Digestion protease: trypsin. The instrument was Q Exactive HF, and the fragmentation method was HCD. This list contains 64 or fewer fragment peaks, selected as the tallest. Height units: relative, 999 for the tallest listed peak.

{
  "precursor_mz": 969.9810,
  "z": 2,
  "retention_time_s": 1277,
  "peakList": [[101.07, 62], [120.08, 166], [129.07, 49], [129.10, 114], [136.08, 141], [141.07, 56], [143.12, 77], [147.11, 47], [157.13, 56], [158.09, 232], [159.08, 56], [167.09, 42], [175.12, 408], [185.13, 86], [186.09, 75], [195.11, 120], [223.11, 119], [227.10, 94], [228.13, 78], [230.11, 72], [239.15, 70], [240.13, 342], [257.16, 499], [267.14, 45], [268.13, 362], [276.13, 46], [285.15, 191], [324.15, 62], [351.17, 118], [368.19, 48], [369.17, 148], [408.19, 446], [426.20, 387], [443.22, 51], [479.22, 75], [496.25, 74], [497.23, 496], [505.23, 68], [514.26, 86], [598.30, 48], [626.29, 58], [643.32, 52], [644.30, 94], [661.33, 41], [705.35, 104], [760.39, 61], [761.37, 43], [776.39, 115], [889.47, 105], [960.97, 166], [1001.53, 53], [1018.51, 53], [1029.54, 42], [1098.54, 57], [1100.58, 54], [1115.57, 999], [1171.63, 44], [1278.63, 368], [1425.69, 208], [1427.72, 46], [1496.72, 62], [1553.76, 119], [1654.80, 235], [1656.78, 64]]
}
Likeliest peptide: not identified
Observed mass: 1937.947 Da